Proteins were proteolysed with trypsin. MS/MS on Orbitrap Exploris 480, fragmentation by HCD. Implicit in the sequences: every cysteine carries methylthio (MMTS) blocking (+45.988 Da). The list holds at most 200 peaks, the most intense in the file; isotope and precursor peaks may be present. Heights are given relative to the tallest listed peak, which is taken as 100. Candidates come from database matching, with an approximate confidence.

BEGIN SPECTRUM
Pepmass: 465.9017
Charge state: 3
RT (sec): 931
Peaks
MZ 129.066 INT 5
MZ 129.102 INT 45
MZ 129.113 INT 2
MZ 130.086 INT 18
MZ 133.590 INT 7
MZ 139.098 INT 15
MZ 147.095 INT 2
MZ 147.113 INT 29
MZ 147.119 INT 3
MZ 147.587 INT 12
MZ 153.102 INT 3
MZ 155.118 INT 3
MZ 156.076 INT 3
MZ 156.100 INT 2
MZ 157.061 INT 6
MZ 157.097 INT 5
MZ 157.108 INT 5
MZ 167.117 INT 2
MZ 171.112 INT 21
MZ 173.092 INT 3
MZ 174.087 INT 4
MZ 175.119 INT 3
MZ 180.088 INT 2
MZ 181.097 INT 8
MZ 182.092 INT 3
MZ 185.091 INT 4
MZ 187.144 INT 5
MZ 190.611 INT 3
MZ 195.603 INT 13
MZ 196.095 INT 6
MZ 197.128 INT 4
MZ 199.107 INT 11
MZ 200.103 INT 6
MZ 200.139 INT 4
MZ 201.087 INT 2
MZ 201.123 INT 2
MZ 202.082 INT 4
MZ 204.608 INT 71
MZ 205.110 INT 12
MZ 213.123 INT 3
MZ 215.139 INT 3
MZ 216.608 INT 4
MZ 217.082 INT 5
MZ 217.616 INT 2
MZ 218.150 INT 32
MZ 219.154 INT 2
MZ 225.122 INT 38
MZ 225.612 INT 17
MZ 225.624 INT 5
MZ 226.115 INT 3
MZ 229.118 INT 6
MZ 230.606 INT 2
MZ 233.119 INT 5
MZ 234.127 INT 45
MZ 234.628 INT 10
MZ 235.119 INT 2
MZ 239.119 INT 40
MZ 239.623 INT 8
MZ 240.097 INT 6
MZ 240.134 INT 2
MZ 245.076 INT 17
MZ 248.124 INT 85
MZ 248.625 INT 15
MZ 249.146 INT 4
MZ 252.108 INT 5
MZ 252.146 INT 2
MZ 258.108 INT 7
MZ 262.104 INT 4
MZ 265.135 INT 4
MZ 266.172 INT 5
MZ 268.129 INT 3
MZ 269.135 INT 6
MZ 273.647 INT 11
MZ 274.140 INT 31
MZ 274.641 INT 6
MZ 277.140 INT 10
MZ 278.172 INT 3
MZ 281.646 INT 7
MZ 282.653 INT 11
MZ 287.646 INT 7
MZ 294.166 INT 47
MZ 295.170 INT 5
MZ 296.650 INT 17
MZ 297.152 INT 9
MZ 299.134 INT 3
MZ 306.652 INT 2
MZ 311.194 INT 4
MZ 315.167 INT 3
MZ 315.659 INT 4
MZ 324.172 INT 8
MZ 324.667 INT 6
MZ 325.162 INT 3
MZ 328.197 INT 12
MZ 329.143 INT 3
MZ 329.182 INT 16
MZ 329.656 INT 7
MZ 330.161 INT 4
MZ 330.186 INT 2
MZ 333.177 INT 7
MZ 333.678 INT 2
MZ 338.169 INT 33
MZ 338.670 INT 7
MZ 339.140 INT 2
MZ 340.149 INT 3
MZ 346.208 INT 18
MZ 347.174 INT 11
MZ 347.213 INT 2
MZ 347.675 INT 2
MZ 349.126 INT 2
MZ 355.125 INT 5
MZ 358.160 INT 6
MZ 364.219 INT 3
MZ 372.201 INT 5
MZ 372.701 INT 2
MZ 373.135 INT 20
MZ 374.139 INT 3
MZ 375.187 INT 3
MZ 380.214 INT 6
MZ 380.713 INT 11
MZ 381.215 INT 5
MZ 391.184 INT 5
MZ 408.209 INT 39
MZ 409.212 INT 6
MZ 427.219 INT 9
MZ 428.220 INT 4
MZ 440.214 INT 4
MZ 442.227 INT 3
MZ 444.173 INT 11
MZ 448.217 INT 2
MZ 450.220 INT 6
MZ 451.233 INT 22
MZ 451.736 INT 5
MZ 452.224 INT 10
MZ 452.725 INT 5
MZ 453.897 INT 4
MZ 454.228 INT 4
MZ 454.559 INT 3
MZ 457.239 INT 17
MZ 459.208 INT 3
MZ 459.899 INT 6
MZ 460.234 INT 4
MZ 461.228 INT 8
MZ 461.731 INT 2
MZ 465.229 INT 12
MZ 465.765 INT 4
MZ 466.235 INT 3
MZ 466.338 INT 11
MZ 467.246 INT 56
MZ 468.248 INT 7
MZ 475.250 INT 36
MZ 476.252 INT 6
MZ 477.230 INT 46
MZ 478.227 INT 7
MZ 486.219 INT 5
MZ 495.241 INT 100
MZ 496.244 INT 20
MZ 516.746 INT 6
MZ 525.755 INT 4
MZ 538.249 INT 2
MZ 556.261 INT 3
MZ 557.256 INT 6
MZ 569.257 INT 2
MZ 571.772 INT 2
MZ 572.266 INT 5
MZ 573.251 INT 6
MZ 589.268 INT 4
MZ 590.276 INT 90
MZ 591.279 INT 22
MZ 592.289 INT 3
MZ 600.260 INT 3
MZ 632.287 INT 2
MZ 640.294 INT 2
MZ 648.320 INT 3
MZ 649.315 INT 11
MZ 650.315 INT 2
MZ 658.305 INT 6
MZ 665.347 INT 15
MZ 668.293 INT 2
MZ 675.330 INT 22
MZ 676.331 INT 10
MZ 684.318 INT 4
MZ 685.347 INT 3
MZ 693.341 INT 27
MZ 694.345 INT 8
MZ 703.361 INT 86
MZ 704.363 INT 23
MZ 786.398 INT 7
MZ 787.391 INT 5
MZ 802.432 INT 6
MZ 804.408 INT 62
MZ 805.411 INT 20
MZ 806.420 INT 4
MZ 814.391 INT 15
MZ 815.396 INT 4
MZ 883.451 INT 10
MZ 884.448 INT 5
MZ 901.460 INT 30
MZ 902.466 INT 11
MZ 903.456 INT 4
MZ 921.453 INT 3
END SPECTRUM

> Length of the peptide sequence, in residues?
12 residues in total.

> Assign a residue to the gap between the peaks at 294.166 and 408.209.
Gap 114.043: asparagine (N), residue mass 114.043.

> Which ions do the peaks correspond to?
y1-H2O 129.10
a1 129.11
y1-NH3 130.09
y1 147.11
b2++ 147.59
internal-SP-CO 157.10
internal-PT-CO 171.11
internal-NS-CO 174.09
internal-PT-H2O 181.10
internal-SP 185.09
internal-TL-CO 187.14
b3-H2O++ 195.60
b3-NH3++ 196.10
internal-TL-H2O 197.13
internal-PT 199.11
internal-QA 200.10
y2-H2O 200.14
y2-NH3 201.12
internal-NS 202.08
b3++ 204.61
b3++ iso1 205.11
internal-TL 215.14
internal-DE-CO 217.08
y2 218.15
y2 iso1 219.15
internal-LD 229.12
b4-H2O++ 239.12
b4-H2O++ iso1 239.62
internal-EQ-H2O 240.10
internal-DE 245.08
b4++ 248.12
b4++ iso1 248.63
internal-HN 252.11
internal-EQ 258.11
a2 266.17
b2-NH3 277.14
b5-H2O++ 287.65
b2 294.17
b2 iso1 295.17
b5++ 296.65
b5++ iso1 297.15
internal-NSP 299.13
y3-H2O 328.20
internal-EQA 329.14
y3-NH3 329.18
y3-NH3 iso1 330.19
b6-H2O++ 338.17
b6-H2O++ iso1 338.67
internal-HNS 339.14
internal-LDE-H2O 340.15
y3 346.21
b6++ 347.17
y3 iso1 347.21
b6++ iso1 347.68
internal-DEQ-H2O 355.13
internal-LDE 358.16
internal-DEQ 373.14
internal-DEQ iso1 374.14
a3 380.21
b3-NH3 391.18
b3 408.21
b3 iso1 409.21
internal-PTLD 427.22
internal-PTLD iso1 428.22
y8-H2O++ 442.23
internal-DEQA 444.17
y8++ 451.23
y8++ iso1 451.74
b8-H2O++ 452.22
b8-H2O++ iso1 452.73
y4-H2O 457.24
internal-TLDE 459.21
precursor-H2O+++ 459.90
precursor-H2O+++ iso1 460.23
b8++ 461.23
b8++ iso1 461.73
a4 467.25
a4 iso1 468.25
y4 475.25
y4 iso1 476.25
b4-H2O 477.23
internal-LDEQ 486.22
b4 495.24
b4 iso1 496.24
b9-H2O++ 516.75
b9++ 525.76
internal-PTLDE 556.26
y5-H2O 572.27
y5-NH3 573.25
y5 590.28
y5 iso1 591.28
a6 665.35
b6-H2O 675.33
b6-H2O iso1 676.33
internal-PTLDEQ 684.32
y6-H2O 685.35
b6 693.34
b6 iso1 694.35
y6 703.36
y6 iso1 704.36
y7-H2O 786.40
y7 804.41
y7 iso1 805.41
y7 iso2 806.42
y8-H2O 883.45
y8-H2O iso1 884.45
y8 901.46
y8 iso1 902.47
b8 921.45

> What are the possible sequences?
RHNSPTLDEQAK
ID confidence: very strong